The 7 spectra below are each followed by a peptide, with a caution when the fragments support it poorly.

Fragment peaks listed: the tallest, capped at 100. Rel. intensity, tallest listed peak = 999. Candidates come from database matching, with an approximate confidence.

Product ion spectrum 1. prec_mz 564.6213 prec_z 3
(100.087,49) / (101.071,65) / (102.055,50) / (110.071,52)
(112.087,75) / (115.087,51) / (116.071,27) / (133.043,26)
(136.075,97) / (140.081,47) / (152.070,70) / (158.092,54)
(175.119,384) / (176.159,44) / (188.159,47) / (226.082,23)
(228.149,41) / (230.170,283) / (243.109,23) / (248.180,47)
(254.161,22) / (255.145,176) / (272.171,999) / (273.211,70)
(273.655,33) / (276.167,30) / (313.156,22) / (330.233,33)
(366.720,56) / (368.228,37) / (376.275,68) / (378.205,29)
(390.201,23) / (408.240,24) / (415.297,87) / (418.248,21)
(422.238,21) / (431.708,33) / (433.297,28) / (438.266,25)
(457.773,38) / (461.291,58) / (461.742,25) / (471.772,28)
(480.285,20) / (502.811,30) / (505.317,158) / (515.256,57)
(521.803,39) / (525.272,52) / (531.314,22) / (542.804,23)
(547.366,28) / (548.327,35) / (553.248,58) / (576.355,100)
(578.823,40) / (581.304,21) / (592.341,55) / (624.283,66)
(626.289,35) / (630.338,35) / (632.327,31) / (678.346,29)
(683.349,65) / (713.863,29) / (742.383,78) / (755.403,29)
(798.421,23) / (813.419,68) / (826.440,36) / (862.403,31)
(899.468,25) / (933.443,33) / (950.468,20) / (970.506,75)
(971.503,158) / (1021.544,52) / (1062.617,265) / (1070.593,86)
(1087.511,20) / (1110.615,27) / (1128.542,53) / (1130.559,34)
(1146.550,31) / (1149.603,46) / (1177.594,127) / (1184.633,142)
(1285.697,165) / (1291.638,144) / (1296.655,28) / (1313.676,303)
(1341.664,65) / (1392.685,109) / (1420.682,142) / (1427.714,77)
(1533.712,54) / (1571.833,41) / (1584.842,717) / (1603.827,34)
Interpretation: [TMT6plex]-C[Carbamidomethyl]RP[Oxidation]GYAVQNEPR (60%)
Identified fragments: y2 = 272.171, y1 = 175.119, intact tag = 230.170, y2-NH3 = 255.145, b9 = 1291.638, b10 = 1420.682, b8 = 1177.594, a10 = 1392.685, immonium Y = 136.075, y6 = 742.383, immonium R-NH3 = 112.087, y7 = 813.419, immonium Q = 101.071, y4 = 515.256, y1-NH3 = 158.092, y10-H2O = 1128.542, b7^2+ = 525.272, immonium E = 102.055, a8 = 1149.603, y5-NH3 = 626.289, b2^2+ = 273.655, b6-NH3 = 933.443, b5-NH3^2+ = 431.708, b5-NH3 = 862.403, y10 = 1146.550, immonium C(cam) = 133.043, b1 = 390.201, y5-H2O^2+ = 313.156, y2-H2O = 254.161, b6 = 950.468

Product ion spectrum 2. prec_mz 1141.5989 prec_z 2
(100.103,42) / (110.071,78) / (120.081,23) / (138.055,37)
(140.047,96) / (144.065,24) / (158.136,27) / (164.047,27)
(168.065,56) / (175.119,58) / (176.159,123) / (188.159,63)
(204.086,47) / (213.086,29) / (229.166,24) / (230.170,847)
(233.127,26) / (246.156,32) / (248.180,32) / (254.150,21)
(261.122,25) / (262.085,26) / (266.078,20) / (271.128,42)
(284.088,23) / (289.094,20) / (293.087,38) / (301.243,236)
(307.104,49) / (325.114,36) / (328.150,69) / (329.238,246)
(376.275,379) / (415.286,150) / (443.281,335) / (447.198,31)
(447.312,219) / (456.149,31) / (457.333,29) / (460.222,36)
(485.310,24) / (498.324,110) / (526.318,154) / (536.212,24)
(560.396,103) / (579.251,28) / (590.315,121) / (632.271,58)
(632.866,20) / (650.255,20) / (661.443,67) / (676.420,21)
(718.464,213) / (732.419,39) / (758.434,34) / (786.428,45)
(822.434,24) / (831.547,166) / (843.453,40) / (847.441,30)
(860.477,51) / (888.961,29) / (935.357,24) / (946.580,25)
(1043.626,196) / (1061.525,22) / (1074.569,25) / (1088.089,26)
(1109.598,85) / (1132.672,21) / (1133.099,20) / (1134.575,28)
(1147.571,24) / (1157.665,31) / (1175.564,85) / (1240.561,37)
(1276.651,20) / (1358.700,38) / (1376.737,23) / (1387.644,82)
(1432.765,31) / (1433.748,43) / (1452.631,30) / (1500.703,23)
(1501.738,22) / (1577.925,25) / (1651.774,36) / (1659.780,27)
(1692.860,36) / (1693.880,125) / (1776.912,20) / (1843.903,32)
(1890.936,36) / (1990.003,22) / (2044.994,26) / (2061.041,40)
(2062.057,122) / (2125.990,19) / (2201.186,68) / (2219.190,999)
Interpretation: [TMT6plex]-VNM[Oxidation]PYGW[Dioxidation]NPDIGTLAK[TMT6plex] (90%)
Identified fragments: intact tag = 230.170, y1 = 376.275, b2 = 443.281, b1 = 329.238, a1 = 301.243, y2 = 447.312, y5 = 718.464, y8 = 1043.626, y6 = 831.547, b3-CH4SO = 526.318, a2 = 415.286, b3 = 590.315, y3 = 560.396, p-CH4SO^2+ = 1109.598, b8-CH4SO = 1175.564, b10-CH4SO = 1387.644, y4 = 661.443, b5-CH4SO = 786.428, b6-CH4SO = 843.453, y10-NH3 = 1358.700, y11 = 1432.765, y9 = 1157.665, y7 = 946.580, PYGW[Dioxidation] internal = 536.212, b7-CH4SO = 1061.525, PYGW[Dioxidation]N internal = 650.255

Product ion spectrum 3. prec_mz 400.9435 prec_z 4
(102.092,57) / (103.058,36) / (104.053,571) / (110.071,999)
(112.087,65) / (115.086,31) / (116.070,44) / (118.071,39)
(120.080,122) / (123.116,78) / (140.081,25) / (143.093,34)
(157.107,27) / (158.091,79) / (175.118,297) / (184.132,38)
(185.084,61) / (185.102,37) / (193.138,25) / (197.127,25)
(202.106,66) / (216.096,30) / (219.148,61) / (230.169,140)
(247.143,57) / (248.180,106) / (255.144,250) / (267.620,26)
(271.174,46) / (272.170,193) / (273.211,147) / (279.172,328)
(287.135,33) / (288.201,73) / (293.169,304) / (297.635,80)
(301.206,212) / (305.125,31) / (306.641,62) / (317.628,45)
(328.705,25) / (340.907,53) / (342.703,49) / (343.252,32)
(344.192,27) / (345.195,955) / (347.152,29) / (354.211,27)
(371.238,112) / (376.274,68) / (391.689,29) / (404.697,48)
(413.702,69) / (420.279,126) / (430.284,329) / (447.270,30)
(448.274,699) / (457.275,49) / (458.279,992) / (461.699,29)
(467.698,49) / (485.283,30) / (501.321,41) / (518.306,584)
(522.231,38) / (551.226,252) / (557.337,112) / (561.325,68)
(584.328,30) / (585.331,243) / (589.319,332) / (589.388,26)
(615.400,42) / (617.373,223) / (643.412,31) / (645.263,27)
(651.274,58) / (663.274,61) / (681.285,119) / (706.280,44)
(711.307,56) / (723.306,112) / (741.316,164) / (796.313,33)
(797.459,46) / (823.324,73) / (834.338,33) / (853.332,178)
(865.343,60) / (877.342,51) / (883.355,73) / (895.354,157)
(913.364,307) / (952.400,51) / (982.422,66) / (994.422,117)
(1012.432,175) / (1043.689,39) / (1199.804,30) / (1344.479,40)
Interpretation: [TMT6plex]-DLMVGDEASQLR + a calcium ion in place of two protons (+37.947 Da) (site open) (90%)
Identified fragments: b2 = 458.279, b1 = 345.195, immonium M = 104.053, b3 = 589.319, a2 = 430.284, y8 = 913.364, y1 = 175.118, y9 = 1012.432, y6 = 741.316, y8-H2O = 895.354, intact tag = 230.169, y9-H2O = 994.422, y6-H2O = 723.306, y1-NH3 = 158.091, y2 = 288.201, a3 = 561.325, immonium R-NH3 = 112.087, y2-NH3 = 271.174, ASQ internal = 287.135, y4-H2O = 485.283, y1-H2O = 157.107

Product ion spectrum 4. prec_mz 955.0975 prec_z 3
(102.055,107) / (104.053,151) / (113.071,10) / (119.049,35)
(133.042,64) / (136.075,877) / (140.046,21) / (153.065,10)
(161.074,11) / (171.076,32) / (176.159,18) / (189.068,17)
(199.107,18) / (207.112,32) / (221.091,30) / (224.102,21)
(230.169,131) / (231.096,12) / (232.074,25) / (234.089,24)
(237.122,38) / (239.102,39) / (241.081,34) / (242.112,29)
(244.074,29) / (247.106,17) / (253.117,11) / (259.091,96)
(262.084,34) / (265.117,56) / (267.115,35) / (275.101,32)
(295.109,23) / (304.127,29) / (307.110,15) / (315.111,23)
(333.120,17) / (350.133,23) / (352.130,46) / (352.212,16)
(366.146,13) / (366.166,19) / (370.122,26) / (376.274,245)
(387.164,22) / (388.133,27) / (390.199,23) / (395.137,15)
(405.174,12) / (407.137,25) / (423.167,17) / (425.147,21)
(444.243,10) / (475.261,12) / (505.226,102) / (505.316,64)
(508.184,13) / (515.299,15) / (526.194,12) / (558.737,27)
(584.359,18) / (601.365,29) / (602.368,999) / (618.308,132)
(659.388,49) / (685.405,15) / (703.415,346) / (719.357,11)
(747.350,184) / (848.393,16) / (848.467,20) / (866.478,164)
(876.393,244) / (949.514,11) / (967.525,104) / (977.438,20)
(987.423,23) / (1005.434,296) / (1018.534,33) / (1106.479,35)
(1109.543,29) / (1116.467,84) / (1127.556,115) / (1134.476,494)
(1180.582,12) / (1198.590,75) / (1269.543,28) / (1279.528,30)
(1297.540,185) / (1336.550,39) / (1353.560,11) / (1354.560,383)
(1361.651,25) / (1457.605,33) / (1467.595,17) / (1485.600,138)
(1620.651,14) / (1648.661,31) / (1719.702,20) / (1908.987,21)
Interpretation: [TMT6plex]-C[Carbamidomethyl]DIEEEEYGM[Oxidation]YAC[Carbamidomethyl]TYTPEK[TMT6plex] at M+1 (90%)
Identified fragments: y3 = 602.368, immonium Y = 136.075, b7 = 1134.476, b9 = 1354.560, y4 = 703.415, b6 = 1005.434, y1 = 376.274, b5 = 876.393, b8 = 1297.540, b4 = 747.350, y5 = 866.478, immonium M = 104.053, b3 = 618.308, intact tag = 230.169, y7 = 1127.556, immonium E = 102.055, y6 = 967.525, b2 = 505.226, EE internal = 259.091, b7-H2O = 1116.467, y8 = 1198.590, immonium C(cam) = 133.042, y2 = 505.316, TY internal = 265.117, b9-H2O = 1336.550, TY-CO internal = 237.122, a7 = 1106.479, EE-H2O internal = 241.081, C[Carbamidomethyl]T internal = 262.084, YG internal = 221.091, b8-H2O = 1279.528, y7-H2O = 1109.543, C[Carbamidomethyl]T-H2O internal = 244.074, a8 = 1269.543, EEE internal = 388.133, EEE-H2O internal = 370.122, C[Carbamidomethyl]TY-H2O internal = 407.137, y9 = 1361.651, AC[Carbamidomethyl] internal = 232.074, C[Carbamidomethyl]T-CO internal = 234.089, b1 = 390.199, b6-H2O = 987.423, AC[Carbamidomethyl]T-H2O internal = 315.111, EYG internal = 350.133, C[Carbamidomethyl]TY internal = 425.147, y5-H2O = 848.467, a6 = 977.438, TYT internal = 366.166, TP internal = 199.107, y3-H2O = 584.359, TY-H2O internal = 247.106, AC[Carbamidomethyl]T internal = 333.120, a5 = 848.393, y4^2+ = 352.212, YAC[Carbamidomethyl] internal = 395.137, y4-H2O = 685.405, EE-CO internal = 231.096, C[Carbamidomethyl]TYT internal = 526.194, y8-H2O = 1180.582, y6-H2O^2+ = 475.261, a4 = 719.357, y6-H2O = 949.514

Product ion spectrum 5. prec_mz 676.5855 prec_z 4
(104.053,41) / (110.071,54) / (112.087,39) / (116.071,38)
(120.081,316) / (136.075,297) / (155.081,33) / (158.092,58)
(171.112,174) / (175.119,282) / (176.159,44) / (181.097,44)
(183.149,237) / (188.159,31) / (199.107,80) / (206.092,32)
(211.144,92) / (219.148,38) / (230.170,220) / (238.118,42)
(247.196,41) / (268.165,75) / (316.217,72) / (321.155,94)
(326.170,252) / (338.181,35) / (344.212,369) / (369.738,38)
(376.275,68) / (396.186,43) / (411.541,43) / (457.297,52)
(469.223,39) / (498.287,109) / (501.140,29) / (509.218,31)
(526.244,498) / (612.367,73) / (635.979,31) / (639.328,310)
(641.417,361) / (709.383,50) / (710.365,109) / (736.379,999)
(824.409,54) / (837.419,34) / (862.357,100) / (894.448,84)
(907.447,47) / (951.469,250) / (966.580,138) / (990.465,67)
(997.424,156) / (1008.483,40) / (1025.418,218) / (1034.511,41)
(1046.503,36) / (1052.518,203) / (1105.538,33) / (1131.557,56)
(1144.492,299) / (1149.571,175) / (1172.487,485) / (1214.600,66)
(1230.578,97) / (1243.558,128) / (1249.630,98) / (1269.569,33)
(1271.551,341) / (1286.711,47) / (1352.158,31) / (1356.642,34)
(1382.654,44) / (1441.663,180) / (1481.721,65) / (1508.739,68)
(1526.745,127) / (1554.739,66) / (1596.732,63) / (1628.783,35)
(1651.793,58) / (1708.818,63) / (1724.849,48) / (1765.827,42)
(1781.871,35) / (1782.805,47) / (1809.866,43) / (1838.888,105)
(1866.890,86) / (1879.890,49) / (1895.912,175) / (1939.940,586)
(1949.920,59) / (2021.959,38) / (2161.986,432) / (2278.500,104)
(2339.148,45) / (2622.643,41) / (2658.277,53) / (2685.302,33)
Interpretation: no peptide assigned

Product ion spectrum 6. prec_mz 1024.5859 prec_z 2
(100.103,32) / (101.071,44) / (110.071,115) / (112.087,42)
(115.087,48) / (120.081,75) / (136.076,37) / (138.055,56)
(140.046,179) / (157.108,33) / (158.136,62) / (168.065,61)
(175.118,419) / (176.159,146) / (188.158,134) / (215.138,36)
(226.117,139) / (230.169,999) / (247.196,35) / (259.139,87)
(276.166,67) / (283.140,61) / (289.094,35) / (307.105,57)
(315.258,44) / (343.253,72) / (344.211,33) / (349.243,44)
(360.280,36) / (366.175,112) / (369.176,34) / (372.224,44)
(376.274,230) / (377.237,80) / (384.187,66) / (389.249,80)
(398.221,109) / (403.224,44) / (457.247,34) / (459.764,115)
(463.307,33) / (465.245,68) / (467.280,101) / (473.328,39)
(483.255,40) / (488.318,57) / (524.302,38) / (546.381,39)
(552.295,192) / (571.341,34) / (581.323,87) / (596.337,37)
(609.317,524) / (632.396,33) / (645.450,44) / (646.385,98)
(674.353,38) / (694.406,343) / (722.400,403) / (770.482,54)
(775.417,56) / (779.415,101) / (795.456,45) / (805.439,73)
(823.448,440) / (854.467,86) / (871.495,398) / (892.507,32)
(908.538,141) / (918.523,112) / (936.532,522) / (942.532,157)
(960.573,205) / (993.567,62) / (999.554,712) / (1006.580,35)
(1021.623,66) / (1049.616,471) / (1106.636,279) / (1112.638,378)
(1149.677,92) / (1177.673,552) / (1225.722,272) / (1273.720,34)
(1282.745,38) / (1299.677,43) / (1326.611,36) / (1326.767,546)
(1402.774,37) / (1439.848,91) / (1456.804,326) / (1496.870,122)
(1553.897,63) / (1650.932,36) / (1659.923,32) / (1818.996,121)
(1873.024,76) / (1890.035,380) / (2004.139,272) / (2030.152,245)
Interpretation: [TMT6plex]-E[Dehydrated]GPGGITLIGAPQGTVLTR (90%)
Identified fragments: intact tag = 230.169, y10 = 999.554, b11 = 1177.673, y13 = 1326.767, b5 = 609.317, b8 = 936.532, b9 = 1049.616, b7 = 823.448, y1 = 175.118, b6 = 722.400, y8 = 871.495, y11 = 1112.638, a6 = 694.406, b10 = 1106.636, y12 = 1225.722, b4 = 552.295, y9 = 942.532, a8 = 908.538, PQ internal = 226.117, y15 = 1496.870, b8-H2O = 918.523, b2 = 398.221, a3 = 467.280, y6 = 646.385, a11 = 1149.677, y14 = 1439.848, y2-NH3 = 259.139, a5 = 581.323, y8-NH3 = 854.467, y3 = 389.249, b7-H2O = 805.439, y2 = 276.166, PQGT internal = 384.187, a9 = 1021.623, y16 = 1553.897, PQG internal = 283.140, y4 = 488.318, a7 = 795.456, y3-NH3 = 372.224, immonium Q = 101.071, immonium R-NH3 = 112.087, PQGTV internal = 483.255, a4 = 524.302, PQGTVL internal = 596.337, b13 = 1402.774, IT internal = 215.138, y1-H2O = 157.108, b16 = 1659.923

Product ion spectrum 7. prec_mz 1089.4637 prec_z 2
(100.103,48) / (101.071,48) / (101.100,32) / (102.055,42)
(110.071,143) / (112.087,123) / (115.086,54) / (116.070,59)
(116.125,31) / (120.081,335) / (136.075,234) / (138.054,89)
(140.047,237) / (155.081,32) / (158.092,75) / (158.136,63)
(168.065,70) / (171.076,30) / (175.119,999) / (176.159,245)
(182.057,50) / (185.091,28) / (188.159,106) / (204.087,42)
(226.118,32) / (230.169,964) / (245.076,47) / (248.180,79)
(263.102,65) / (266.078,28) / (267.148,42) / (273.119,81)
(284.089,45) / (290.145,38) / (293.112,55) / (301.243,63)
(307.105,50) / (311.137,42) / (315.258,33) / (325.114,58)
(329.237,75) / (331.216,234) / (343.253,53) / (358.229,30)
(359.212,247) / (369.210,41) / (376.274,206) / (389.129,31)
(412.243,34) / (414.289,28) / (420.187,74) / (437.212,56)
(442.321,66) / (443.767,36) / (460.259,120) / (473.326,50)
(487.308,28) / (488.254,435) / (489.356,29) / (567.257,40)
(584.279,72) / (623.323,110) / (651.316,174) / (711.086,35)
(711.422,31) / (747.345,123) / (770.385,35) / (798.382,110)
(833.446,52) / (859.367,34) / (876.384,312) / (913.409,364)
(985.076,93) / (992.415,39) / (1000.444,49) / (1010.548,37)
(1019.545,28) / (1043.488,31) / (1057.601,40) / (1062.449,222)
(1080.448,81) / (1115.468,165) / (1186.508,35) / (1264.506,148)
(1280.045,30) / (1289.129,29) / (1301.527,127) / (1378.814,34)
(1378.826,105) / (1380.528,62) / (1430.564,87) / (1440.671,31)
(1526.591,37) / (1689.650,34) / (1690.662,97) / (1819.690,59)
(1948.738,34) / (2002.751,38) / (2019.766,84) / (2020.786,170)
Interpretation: [TMT6plex]-EEYFDSDADEYFFDR at M+1 (99%)
Identified fragments: y1 = 175.119, intact tag = 230.169, b2 = 488.254, b5 = 913.409, immonium F = 120.081, y6 = 876.384, b1 = 359.212, a1 = 331.216, immonium Y = 136.075, y8 = 1062.449, b3 = 651.316, b7 = 1115.468, y10 = 1264.506, b9 = 1301.527, y5 = 747.345, immonium R-NH3 = 112.087, a2 = 460.259, a3 = 623.323, b4 = 798.382, y13 isotope = 1690.662, b10 = 1430.564, p-NH3^2+ = 1080.448, y2-NH3 = 273.119, y1-NH3 = 158.092, y3-NH3 = 420.187, y4 = 584.279, FD internal = 263.102, y3 = 437.212, EY internal = 293.112, b6 = 1000.444, DE internal = 245.076, immonium E = 102.055, YF internal = 311.137, y4-NH3 = 567.257, y2 = 290.145, y12 = 1526.591, a4 = 770.385, b8 = 1186.508, y13 = 1689.650, y6-NH3 = 859.367, DSDA internal = 389.129

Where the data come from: The sample analysed here came from Nematostella vectensis. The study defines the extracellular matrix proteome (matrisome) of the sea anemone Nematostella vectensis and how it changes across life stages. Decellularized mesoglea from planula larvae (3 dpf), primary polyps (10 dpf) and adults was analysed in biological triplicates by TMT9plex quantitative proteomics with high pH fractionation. Proteolysis: trypsin. Recorded on Q Exactive.